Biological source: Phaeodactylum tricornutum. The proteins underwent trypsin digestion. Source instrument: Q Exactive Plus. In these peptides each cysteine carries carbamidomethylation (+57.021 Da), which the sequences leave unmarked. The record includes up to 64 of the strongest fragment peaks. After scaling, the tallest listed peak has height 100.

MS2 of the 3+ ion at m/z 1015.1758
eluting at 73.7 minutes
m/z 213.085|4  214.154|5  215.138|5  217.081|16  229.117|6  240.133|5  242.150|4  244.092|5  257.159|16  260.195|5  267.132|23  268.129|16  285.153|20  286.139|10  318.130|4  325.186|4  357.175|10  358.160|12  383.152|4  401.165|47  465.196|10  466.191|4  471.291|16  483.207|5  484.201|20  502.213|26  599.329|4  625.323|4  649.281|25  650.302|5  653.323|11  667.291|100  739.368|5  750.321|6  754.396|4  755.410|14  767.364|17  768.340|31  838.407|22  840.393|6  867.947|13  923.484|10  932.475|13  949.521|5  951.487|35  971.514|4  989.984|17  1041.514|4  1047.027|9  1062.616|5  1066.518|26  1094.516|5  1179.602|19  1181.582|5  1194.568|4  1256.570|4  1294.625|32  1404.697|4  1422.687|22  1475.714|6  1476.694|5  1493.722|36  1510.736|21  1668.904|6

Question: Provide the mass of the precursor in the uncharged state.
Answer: 3042.506 Da; that is (m/z − 1.00728) times 3.

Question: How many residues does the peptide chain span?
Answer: A total of 28 residues.

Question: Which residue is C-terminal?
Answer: Phenylalanine, symbol F.

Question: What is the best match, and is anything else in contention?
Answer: TVVTDHNAIDLDQAKIEDLLATPSTDTF (0.99)

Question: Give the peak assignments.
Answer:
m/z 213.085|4 [?]  214.154|5 [?]  215.138|5 [?]  217.081|16 [internal-TD]  229.117|6 [internal-ID]  240.133|5 [?]  242.150|4 [?]  244.092|5 [internal-DQ]  257.159|16 [?]  260.195|5 [?]  267.132|23 [y2]  268.129|16 [internal-TPS-18]  285.153|20 [?]  286.139|10 [internal-TPS]  318.130|4 [internal-TDT]  325.186|4 [?]  357.175|10 [internal-LDQ]  358.160|12 [internal-IED]  383.152|4 [?]  401.165|47 [internal-PSTD]  465.196|10 [y4-18]  466.191|4 [?]  471.291|16 [?]  483.207|5 [y4]  484.201|20 [?]  502.213|26 [internal-PSTDT]  599.329|4 [?]  625.323|4 [?]  649.281|25 [y6-18]  650.302|5 [?]  653.323|11 [b6]  667.291|100 [y6]  739.368|5 [a7]  750.321|6 [y7-18]  754.396|4 [?]  755.410|14 [?]  767.364|17 [b7]  768.340|31 [y7]  838.407|22 [b8]  840.393|6 [?]  867.947|13 [b16^2]  923.484|10 [b17-18^2]  932.475|13 [b17^2]  949.521|5 [?]  951.487|35 [b9]  971.514|4 [?]  989.984|17 [b18^2]  1041.514|4 [?]  1047.027|9 [y19^2]  1062.616|5 [?]  1066.518|26 [b10]  1094.516|5 [?]  1179.602|19 [b11]  1181.582|5 [?]  1194.568|4 [?]  1256.570|4 [?]  1294.625|32 [b12]  1404.697|4 [b13-18]  1422.687|22 [b13]  1475.714|6 [b14-18]  1476.694|5 [b14-17]  1493.722|36 [b14]  1510.736|21 [?]  1668.904|6 [?]